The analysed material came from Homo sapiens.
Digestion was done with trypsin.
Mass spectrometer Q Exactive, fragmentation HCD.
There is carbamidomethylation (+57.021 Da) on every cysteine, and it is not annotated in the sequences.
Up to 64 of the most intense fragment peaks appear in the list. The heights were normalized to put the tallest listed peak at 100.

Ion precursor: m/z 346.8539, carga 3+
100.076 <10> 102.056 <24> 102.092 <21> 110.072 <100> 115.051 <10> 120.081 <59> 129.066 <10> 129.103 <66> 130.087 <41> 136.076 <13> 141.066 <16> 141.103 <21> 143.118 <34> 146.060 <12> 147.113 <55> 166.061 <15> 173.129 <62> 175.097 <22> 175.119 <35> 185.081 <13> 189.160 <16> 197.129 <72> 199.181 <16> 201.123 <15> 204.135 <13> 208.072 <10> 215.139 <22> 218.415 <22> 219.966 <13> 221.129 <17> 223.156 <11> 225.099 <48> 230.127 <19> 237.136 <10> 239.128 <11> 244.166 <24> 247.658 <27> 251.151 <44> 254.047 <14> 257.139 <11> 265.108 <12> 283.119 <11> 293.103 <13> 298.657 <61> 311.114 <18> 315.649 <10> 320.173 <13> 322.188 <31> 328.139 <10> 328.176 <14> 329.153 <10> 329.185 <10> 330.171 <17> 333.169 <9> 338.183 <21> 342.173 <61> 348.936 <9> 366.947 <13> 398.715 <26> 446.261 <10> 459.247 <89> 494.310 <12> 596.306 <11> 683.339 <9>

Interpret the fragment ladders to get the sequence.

A neutral mass of 1037.540 Da follows from the precursor at m/z 346.8539 with charge 3+.

From the C-terminus, the y series, with water plus one proton (19.018) as its origin:
y1 175.119: +156.101 = R
y2 322.188: +147.069 = F
y3 459.247: +137.059 = H
y4 596.306: +137.059 = H
y5 683.339: +87.033 = S
From the last y ion to the whole peptide (MH+): 355.21 = an unresolved gap

These singly charged ions give only part of the sequence: <gap 355.21>SHHFR.

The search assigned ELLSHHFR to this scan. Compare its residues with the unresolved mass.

The gap of 355.21 is ELL, calculated 355.211.
Its calculated mass is 1037.541 Da, and the precursor gives 1037.540.

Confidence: confident, 99%
Assigned peaks:
102.056: a1
110.072: immonium H
120.081: immonium F
175.119: y1
215.139: a2
230.127: y3++
298.657: y4++
320.173: internal LSH-H2O
322.188: y2
333.169: y5-H2O++
338.183: internal LSH
342.173: y5++
398.715: y6++
459.247: y3
596.306: y4
683.339: y5